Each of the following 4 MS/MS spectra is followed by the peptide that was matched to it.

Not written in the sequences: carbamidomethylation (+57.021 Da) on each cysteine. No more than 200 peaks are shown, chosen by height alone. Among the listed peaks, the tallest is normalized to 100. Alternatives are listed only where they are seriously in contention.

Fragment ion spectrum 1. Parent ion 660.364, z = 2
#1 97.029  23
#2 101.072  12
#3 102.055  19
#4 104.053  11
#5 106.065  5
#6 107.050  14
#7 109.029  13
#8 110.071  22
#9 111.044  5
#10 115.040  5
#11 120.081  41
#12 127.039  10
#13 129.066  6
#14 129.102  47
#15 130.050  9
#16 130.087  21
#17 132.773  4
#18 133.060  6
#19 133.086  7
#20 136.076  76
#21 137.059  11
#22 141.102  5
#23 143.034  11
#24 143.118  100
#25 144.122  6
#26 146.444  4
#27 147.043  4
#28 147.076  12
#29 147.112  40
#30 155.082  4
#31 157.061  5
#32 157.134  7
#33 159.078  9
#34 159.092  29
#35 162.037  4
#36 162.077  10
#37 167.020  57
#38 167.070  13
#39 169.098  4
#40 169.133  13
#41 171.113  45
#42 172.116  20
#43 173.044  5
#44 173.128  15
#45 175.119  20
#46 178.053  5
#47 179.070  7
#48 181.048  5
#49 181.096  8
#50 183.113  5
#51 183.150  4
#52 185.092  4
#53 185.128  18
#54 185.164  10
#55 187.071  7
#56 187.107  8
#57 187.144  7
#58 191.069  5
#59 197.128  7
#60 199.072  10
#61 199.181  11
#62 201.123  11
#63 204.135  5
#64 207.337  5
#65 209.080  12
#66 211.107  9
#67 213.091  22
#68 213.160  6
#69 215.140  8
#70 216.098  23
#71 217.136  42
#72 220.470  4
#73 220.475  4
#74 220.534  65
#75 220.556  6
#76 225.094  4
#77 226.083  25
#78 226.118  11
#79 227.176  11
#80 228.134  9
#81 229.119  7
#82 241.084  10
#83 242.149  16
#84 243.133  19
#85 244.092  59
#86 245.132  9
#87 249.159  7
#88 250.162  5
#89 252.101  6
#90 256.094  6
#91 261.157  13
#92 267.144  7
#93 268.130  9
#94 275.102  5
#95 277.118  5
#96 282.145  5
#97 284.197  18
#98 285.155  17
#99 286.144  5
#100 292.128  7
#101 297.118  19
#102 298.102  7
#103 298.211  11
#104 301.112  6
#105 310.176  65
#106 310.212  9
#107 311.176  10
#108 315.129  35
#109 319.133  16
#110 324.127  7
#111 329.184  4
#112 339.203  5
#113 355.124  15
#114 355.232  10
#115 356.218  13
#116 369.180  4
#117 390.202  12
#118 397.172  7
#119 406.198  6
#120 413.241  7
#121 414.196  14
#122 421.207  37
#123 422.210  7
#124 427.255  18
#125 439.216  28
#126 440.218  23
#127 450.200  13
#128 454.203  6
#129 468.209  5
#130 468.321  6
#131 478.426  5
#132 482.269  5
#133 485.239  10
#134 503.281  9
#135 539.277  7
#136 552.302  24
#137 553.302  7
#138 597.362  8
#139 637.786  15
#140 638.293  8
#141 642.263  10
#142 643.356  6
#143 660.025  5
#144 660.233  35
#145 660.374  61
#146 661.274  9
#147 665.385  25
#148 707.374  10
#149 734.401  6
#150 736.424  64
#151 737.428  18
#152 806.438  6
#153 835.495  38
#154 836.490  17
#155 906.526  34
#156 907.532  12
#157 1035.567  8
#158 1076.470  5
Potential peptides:
1. GLNEAVALLEYK 0.99
Fragment assignments: 143.118 = a(2), 136.076 = imm(Y), 310.176 = y(2), 736.424 = y(6), 129.102 = y(1)-H2O, 171.113 = b(2), 147.112 = y(1), 835.495 = y(7), 421.207 = y(3)-H2O, 315.129 = NEA internal, 906.526 = y(8), 439.216 = y(3), 665.385 = y(5), 552.302 = y(4), 130.087 = y(1)-NH3, 297.118 = NEA-H2O internal, 102.055 = imm(E), 737.428 = y(6) iso1, 284.197 = VAL internal, 427.255 = ALLE internal, 285.155 = b(3), 242.149 = AVA internal, 414.196 = b(4), 356.218 = LLE internal, 907.532 = y(8) iso1, 298.211 = ALL internal, 311.176 = y(2) iso1, 355.232 = AVAL internal, 485.239 = b(5), 268.130 = b(3)-NH3, 1035.567 = y(9), 422.210 = y(3)-H2O iso1, 397.172 = b(4)-NH3, 553.302 = y(4) iso1, 267.144 = b(3)-H2O, 406.198 = LEY internal, 144.122 = a(2) iso1, 468.209 = b(5)-NH3

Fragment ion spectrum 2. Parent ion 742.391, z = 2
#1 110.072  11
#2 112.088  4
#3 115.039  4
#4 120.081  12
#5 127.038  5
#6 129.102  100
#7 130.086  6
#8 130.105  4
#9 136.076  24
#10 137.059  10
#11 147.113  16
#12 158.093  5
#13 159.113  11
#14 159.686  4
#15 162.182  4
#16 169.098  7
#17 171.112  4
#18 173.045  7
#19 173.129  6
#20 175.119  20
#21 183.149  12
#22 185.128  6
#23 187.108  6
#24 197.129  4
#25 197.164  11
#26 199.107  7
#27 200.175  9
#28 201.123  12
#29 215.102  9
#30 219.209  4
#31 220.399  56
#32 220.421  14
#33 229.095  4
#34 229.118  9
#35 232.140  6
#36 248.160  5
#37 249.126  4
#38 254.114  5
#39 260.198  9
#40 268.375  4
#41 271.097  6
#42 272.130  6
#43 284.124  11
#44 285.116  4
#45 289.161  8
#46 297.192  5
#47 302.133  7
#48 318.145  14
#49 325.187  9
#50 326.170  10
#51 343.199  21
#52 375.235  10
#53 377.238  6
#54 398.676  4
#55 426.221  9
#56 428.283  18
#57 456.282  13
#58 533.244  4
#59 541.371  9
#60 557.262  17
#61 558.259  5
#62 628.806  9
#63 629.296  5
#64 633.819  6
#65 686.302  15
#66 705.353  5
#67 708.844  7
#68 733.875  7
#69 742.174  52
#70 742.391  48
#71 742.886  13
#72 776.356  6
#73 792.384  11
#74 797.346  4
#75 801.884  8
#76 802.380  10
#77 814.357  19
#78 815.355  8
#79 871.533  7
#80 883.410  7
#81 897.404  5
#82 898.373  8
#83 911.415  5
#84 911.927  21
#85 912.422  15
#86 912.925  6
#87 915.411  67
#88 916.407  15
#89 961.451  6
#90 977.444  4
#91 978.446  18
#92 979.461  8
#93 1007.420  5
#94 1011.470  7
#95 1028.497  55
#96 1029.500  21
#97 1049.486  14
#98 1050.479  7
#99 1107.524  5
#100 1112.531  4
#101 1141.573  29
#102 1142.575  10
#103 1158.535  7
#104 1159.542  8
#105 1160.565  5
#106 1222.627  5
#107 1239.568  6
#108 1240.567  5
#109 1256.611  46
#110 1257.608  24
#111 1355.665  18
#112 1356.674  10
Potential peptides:
1. KVDILTQEMHNR 0.99
Fragment assignments: 915.411 = y(7), 1028.497 = y(8), 742.391 = parent^2, 1256.611 = y(10), 1141.573 = y(9), 1257.608 = y(10) iso1, 1029.500 = y(8) iso1, 343.199 = b(3), 175.119 = y(1), 814.357 = y(6), 1355.665 = y(11), 557.262 = y(4), 686.302 = y(5), 916.407 = y(7) iso1, 742.886 = parent^2 iso1, 456.282 = b(4), 110.072 = imm(H), 1142.575 = y(9) iso1, 1356.674 = y(11) iso1, 326.170 = b(3)-NH3, 426.221 = y(3), 200.175 = a(2), 628.806 = y(10)^2, 325.187 = b(3)-H2O, 815.355 = y(6) iso1, 898.373 = y(7)-NH3, 289.161 = y(2), 1011.470 = y(8)-NH3, 733.875 = parent-NH3^2, 1239.568 = y(10)-NH3, 272.130 = y(2)-NH3, 897.404 = y(7)-H2O, 158.093 = y(1)-NH3, 1240.567 = y(10)-NH3 iso1, 112.088 = imm(R-NH3), 797.346 = y(6)-NH3, 398.676 = y(6)-H2O^2

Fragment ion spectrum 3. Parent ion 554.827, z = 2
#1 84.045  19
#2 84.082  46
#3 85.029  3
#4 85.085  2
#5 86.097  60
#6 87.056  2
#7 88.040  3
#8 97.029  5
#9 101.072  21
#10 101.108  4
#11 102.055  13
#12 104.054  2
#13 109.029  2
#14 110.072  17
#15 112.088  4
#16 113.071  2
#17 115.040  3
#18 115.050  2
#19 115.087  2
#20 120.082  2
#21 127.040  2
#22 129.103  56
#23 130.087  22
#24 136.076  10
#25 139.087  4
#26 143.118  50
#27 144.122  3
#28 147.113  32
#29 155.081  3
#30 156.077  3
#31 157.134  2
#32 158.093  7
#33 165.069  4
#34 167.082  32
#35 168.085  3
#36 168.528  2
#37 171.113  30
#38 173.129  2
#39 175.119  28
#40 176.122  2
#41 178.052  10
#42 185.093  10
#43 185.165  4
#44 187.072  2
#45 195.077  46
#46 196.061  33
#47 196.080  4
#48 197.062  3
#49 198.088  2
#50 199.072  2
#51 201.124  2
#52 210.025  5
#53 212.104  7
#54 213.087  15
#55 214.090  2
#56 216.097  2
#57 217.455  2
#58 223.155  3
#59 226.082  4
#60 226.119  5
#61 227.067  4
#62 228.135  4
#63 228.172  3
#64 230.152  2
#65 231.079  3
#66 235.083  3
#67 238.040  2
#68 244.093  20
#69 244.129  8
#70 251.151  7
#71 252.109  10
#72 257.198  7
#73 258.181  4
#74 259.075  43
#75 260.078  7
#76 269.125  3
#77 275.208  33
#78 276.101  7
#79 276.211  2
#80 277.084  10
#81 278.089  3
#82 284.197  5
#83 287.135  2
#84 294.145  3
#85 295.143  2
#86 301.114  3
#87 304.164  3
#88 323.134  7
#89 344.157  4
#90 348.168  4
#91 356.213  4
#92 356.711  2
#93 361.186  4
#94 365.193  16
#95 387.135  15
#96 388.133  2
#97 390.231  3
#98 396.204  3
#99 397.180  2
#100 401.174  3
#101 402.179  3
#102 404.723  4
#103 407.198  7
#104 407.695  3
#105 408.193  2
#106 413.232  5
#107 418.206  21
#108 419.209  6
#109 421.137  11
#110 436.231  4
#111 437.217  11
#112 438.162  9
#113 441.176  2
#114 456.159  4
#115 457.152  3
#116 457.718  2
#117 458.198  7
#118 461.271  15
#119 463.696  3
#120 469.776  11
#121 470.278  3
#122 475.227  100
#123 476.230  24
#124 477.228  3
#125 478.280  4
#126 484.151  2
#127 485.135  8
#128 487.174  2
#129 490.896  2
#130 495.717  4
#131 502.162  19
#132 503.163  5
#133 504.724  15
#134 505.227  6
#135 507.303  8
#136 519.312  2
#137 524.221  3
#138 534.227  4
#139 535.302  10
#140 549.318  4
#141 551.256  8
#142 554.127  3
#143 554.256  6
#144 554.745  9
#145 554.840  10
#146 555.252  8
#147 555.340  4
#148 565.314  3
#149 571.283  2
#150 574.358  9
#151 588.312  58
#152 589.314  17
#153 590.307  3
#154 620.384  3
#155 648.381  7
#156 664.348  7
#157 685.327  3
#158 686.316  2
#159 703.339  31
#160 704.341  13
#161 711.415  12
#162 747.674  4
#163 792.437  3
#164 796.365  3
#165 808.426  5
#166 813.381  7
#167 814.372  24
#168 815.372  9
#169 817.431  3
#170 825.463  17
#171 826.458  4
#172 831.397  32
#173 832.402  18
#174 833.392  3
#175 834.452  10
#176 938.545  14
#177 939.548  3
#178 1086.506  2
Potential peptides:
1. AVINHLADKK 0.99
Fragment assignments: 86.097 = imm(L/I), 129.103 = y(1)-H2O, 143.118 = a(2), 84.082 = imm(K-NH3), 275.208 = y(2), 147.113 = y(1), 171.113 = b(2), 130.087 = y(1)-NH3, 825.463 = y(7), 110.072 = imm(H), 365.193 = INH internal, 461.271 = y(4), 938.545 = y(8), 711.415 = y(6), 469.776 = y(8)^2, 437.217 = HLAD internal, 834.452 = b(8), 535.302 = b(5), 574.358 = y(5), 507.303 = a(5), 648.381 = b(6), 257.198 = y(2)-H2O, 413.232 = y(7)^2, 284.197 = b(3), 808.426 = y(7)-NH3, 478.280 = INHL internal, 404.723 = y(7)-NH3^2, 356.213 = y(6)^2, 101.108 = imm(K), 258.181 = y(2)-NH3, 436.231 = NHLA internal, 470.278 = y(8)^2 iso1, 817.431 = b(8)-NH3, 939.548 = y(8) iso1, 144.122 = a(2) iso1, 390.231 = y(3), 88.040 = imm(D), 519.312 = y(9)^2, 356.711 = y(6)^2 iso1, 276.211 = y(2) iso1, 87.056 = imm(N), 85.085 = imm(K-NH3) iso1

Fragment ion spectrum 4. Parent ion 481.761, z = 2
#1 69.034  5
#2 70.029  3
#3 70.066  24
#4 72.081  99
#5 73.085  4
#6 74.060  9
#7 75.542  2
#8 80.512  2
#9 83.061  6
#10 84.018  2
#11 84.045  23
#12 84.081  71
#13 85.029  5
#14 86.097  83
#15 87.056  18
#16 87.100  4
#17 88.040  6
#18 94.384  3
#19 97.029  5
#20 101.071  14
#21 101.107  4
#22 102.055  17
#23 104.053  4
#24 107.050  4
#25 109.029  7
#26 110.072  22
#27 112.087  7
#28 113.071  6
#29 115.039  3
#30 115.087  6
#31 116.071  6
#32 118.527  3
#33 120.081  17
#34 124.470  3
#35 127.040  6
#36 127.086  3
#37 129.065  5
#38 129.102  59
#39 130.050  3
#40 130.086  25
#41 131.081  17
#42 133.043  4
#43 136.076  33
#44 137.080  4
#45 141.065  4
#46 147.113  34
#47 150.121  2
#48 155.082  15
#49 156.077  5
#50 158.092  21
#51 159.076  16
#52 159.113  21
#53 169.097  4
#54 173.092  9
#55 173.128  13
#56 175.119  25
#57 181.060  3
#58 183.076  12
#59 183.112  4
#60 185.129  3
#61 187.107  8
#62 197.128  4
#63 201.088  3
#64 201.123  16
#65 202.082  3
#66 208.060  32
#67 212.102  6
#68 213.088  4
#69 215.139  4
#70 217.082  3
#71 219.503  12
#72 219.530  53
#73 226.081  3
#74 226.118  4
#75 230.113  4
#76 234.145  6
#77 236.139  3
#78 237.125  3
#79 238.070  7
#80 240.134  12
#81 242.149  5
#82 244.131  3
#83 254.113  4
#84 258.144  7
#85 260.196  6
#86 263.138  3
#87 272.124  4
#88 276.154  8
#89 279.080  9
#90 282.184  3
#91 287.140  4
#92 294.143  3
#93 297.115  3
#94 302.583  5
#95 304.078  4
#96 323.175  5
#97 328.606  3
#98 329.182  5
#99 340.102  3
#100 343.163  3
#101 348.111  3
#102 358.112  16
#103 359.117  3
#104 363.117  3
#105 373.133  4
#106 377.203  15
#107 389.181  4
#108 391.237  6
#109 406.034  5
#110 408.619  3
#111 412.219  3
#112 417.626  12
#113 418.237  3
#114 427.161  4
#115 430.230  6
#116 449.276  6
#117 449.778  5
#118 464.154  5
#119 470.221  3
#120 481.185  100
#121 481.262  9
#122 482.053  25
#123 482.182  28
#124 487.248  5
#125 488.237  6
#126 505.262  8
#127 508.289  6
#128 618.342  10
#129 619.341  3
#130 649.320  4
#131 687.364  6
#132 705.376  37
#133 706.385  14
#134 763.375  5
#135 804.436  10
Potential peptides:
1. ASVSLQTEK 0.99
Fragment assignments: 72.081 = imm(V), 86.097 = imm(L/I), 84.081 = imm(K-NH3), 129.102 = y(1)-H2O, 705.376 = y(6), 147.113 = y(1), 130.086 = y(1)-NH3, 84.045 = imm(E-H2O), 102.055 = imm(E), 131.081 = a(2), 159.076 = b(2), 377.203 = y(3), 101.071 = imm(Q), 706.385 = y(6) iso1, 240.134 = b(3)-H2O, 618.342 = y(5), 804.436 = y(7), 74.060 = imm(T), 276.154 = y(2), 505.262 = y(4), 258.144 = b(3), 687.364 = b(7), 430.230 = SLQT internal, 488.237 = y(4)-NH3, 487.248 = y(4)-H2O, 329.182 = SLQ internal, 73.085 = imm(V) iso1, 141.065 = b(2)-H2O, 87.100 = imm(L/I) iso1, 101.107 = imm(K), 619.341 = y(5) iso1, 244.131 = y(4)-H2O^2

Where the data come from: The sample was taken from Plasmodium falciparum 3D7. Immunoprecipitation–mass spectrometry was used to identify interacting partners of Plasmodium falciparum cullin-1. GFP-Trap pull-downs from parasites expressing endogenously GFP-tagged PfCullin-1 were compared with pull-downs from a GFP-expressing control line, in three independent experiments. Conditions of this sample: material: parasite lysate (asexual erythrocytic stages); genotype: GFP-expressing control; treatment: GFP-Trap immunoprecipitation; time: asynchronous culture; medium: RPMI 1640-albumax with human erythrocytes; extract: GFP-Trap eluate, in-gel tryptic digest. For digestion, trypsin was used. Spectra were acquired by HCD fragmentation; the instrument was Q Exactive HF.